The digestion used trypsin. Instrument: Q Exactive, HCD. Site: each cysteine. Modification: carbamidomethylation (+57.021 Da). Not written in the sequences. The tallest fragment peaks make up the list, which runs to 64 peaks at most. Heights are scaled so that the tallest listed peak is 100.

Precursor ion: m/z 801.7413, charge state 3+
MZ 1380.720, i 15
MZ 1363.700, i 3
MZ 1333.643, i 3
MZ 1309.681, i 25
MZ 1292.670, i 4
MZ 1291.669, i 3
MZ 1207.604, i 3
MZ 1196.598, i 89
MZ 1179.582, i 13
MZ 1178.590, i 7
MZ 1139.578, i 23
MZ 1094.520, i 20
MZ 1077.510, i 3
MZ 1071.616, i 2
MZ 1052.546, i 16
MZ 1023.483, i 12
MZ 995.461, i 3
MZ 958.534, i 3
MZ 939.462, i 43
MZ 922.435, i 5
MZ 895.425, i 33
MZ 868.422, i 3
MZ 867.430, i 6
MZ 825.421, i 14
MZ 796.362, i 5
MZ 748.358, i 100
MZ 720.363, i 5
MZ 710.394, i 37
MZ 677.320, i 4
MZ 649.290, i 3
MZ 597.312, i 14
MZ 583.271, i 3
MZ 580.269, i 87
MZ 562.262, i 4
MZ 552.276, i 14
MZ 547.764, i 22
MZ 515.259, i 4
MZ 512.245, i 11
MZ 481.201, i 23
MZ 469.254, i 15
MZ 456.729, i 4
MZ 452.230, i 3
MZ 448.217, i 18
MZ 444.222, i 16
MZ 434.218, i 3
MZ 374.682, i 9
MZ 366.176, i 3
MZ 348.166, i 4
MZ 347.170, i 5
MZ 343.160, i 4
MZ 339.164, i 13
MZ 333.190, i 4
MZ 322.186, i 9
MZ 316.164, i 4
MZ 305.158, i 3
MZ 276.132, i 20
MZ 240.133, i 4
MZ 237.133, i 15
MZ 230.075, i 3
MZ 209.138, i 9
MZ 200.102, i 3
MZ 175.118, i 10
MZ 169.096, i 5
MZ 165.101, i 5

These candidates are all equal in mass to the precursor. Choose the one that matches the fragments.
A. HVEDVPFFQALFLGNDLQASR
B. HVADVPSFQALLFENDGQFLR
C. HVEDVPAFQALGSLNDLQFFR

Answer: C
Matched b and y ions: 8 for A, 2 for B and 27 for C.

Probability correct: 0.99
Peaks accounted for: internal PA 169.10, y1 175.12, internal QA 200.10, a2 209.14, internal ND 230.08, b2 237.13, internal FQ 276.13, y2-17 305.16, internal PAF 316.16, y2 322.19, b6^2 339.16, internal LND 343.16, internal AFQ 347.17, b3-18 348.17, b3 366.18, b7^2 374.68, internal PAFQ 444.22, b8^2 448.22, y3-17 452.23, y3 469.25, b4 481.20, b9^2 512.25, internal PAFQA 515.26, b10^2 547.76, a5 552.28, b5-18 562.26, b5 580.27, y4 597.31, b6 677.32, y5 710.39, a7 720.36, b7 748.36, y6 825.42, a8 867.43, b8 895.43, y7-17 922.44, y7 939.46, b9 1023.48, y8 1052.55, b10 1094.52, y9 1139.58, y10-18 1178.59, y10-17 1179.58, y10 1196.60, b11 1207.60, y11-18 1291.67, y11 1309.68, b13-18 1333.64, y12-17 1363.70, y12 1380.72